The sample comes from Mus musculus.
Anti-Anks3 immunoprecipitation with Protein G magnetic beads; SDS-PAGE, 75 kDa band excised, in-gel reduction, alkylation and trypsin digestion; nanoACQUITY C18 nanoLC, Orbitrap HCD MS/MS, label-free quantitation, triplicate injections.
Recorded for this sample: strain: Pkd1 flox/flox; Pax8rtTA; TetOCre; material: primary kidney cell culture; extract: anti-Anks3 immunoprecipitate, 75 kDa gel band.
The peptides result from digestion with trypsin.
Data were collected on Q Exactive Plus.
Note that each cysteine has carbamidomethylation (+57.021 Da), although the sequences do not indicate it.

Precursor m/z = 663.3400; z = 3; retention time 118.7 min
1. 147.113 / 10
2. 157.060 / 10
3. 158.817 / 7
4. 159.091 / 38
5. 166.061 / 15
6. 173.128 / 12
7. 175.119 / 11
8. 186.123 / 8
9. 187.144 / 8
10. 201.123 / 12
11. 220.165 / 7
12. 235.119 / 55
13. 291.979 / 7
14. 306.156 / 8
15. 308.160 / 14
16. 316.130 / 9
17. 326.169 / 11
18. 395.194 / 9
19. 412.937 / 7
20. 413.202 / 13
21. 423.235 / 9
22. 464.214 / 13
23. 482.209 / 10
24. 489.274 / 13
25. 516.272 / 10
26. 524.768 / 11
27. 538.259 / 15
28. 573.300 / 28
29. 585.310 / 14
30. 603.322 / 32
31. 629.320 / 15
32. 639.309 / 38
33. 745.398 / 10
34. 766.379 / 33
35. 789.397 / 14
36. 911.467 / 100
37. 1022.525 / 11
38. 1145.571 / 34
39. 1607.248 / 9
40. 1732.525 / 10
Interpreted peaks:
- y1 +K, 147.11
- y5, 585.31
- y9, 911.47
- y10++ +H, 524.77
- y11 +P, 1145.57
- y11++, 573.30
- b3 +[Gln->pyro-Glu]-QTL, 326.17
- b4 +S, 413.20
- b3-H2O, 308.16
- b4-H2O, 395.19
- HPA internal, 306.16
Candidate: [Gln->pyro-Glu]-QTLSSIVMPHPASAPFGHK
Confidence in the match: 90%
Monoisotopic mass: 1986.9986 Da
Precursor error: -0.2 ppm
Intensity explained: 36%
Cleavages seen: 7 of 18
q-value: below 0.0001
Stretches of unproven order: Q1-L3, S5-M8, P11-A14, P15-H18